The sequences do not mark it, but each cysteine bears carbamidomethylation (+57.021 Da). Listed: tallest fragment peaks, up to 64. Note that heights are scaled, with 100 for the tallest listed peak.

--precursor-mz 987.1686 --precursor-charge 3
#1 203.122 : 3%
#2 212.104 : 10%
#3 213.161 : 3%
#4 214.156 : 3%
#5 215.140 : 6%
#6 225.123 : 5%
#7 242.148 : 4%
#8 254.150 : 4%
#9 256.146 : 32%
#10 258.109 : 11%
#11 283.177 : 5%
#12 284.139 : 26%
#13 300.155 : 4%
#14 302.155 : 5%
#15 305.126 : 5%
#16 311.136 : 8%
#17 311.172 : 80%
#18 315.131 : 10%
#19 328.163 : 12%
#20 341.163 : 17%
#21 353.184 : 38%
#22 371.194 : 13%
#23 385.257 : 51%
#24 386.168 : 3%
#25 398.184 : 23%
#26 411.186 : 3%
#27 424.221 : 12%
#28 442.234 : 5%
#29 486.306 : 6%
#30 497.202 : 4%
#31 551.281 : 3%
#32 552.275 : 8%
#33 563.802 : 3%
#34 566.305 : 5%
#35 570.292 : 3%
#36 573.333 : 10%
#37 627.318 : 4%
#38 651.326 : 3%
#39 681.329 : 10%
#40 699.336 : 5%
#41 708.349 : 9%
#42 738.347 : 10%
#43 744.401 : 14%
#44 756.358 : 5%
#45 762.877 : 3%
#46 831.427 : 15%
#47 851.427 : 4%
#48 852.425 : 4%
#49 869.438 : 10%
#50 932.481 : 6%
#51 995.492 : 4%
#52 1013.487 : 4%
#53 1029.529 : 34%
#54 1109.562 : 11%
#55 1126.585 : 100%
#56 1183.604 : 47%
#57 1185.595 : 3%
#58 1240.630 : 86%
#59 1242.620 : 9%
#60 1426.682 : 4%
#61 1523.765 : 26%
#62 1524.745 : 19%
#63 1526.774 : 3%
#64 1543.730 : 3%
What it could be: {"EIQAQEGISGLPVNPWGGPPTSGNSTPLR": 0.99}
Chemical formula: C129H203N37O43
Calculated mass: 2958.4835 Da
Mass error: +0.1 ppm
Matched intensity: 89%
Source protein: Uncharacterized protein (SMACR_05371, A0A8S8ZJC0)
Neutral mass: 2958.484 Da
Order not shown by the fragments: E1-Q3, S9-G10, P12-N14, G23-N24, P27-R29
Fragment ions:
212.104 → internal NP
214.156 → internal IQ-CO
215.140 → a2
225.123 → b2-H2O
242.148 → internal IQ
256.146 → internal PW-CO
258.109 → internal QE
284.139 → internal PW
300.155 → internal EGI
311.172 → internal PVN
315.131 → internal QEG
328.163 → internal QAQ
341.163 → internal PWG
353.184 → b3-H2O
371.194 → b3
385.257 → y3
386.168 → internal AQEG
398.184 → internal NPW
424.221 → b4-H2O
442.234 → b4
486.306 → y4
552.275 → b5-H2O
563.802 → y11²⁺
570.292 → b5
573.333 → y5
651.326 → internal PVNPWG
681.329 → b6-H2O
699.336 → b6
738.347 → b7-H2O
744.401 → y7
756.358 → b7
831.427 → y8
851.427 → b8-H2O
852.425 → b8-NH3
869.438 → b8
932.481 → y9
995.492 → b10-H2O
1013.487 → b10
1029.529 → y10
1109.562 → b11-NH3
1126.585 → b11
1183.604 → y12
1240.630 → y13
1426.682 → y14
1523.765 → y15

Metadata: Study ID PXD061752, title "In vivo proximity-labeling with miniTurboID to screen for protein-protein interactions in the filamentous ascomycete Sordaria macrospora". The biological source of the sample is Sordaria macrospora. Recorded for this sample: material: mycelium, biotin affinity-enriched proteins; medium: Biomalt maize medium. Cleaved with trypsin. MS instrument: Q Exactive HF. Fragment peaks have been charge-reduced to 1+ wherever their charge could be determined.